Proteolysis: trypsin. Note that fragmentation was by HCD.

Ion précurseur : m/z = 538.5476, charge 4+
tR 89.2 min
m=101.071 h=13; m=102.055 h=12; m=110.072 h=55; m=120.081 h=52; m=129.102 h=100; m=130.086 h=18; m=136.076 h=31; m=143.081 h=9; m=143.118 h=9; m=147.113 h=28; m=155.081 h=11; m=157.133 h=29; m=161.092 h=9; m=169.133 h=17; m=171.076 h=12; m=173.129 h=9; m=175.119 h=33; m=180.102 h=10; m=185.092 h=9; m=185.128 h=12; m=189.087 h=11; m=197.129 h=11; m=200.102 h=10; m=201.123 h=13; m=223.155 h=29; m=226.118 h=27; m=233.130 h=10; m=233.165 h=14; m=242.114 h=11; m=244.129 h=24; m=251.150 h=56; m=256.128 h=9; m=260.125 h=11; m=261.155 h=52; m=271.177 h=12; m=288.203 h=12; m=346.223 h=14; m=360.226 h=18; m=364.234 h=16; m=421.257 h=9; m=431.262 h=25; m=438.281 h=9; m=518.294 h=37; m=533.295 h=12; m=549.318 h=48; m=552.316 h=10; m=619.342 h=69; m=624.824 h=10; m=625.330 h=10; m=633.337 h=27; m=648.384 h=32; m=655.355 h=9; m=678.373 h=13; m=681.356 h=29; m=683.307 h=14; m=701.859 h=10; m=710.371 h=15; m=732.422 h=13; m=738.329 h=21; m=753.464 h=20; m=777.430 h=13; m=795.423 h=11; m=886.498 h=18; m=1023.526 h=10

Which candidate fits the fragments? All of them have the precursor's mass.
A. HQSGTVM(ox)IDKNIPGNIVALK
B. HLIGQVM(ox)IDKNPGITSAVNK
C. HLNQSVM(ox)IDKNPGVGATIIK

Candidate B.

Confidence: 0.99
Matched peaks:
mz,ion
101.071,imm Q
110.072,imm H
129.102,y_1-H2O
130.086,y_1-NH3
147.113,y_1
155.081,internal PG
161.092,internal TS-CO
171.076,internal TS-H2O
189.087,internal TS
223.155,a_2
242.114,internal TSA-H2O
244.129,y_2-NH3
251.150,b_2
260.125,internal TSA
261.155,y_2
346.223,b_3-H2O
360.226,y_3
364.234,b_3
421.257,b_4
431.262,y_4
518.294,y_5
549.318,b_5
619.342,y_6
624.824,b_11-NH3++
625.330,b_11-NH3++ M+1
633.337,b_11++
648.384,b_6
701.859,b_13-NH3++
710.371,b_13++
732.422,y_7
795.423,b_7
886.498,y_9
1023.526,b_9